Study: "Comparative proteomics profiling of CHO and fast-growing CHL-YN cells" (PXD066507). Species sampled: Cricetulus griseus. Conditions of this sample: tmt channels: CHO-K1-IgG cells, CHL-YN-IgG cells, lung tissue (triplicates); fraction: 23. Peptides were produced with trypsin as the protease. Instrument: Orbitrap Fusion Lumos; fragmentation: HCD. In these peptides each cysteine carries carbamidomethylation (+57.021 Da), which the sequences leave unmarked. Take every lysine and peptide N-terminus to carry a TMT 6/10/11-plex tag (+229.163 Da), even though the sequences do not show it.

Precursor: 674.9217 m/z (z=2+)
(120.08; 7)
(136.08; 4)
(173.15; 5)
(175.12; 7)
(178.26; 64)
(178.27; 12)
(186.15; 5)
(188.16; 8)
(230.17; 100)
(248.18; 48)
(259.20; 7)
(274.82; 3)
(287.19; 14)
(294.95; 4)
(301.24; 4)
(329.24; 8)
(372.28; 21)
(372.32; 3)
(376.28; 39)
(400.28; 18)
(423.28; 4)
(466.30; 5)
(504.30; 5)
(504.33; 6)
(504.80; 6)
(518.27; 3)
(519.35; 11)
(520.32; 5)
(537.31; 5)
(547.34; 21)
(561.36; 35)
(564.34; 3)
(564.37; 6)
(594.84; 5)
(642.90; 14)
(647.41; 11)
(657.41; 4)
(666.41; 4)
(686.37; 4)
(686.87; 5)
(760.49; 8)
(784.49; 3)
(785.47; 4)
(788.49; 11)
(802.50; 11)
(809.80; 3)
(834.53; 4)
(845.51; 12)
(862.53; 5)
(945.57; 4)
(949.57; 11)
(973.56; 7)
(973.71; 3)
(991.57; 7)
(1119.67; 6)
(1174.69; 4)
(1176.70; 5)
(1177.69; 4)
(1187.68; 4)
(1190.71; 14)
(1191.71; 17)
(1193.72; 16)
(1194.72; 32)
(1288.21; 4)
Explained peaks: 230.17 -> tag ion, 376.28 -> y1, 561.36 -> y3, 547.34 -> b3, 372.28 -> a2, 400.28 -> b2, 287.19 -> b1, 845.51 -> b6, 802.50 -> y5, 519.35 -> a3, 788.49 -> b5, 949.57 -> y6, 760.49 -> a5, 120.08 -> imm F, 259.20 -> a1, 973.56 -> b7, 504.33 -> y2, 945.57 -> a7, 666.41 -> precursor-NH3(2+), 785.47 -> y5-NH3
Peptide call: GLFQIGQK (very high, 99%)
Theoretical neutral mass: 1347.8280 Da | Mass error: +0.6 ppm | Matched intensity: 47% | Bond coverage: 6 of 7 | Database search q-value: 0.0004 | Protein match: DNA replication complex GINS protein PSF3 (Gins3, G3I2X6) | Position in protein: 174-181 | Protein's organism: Cricetulus griseus | Neutral mass: 1347.829 Da | Stretches of unproven order: Q4-I5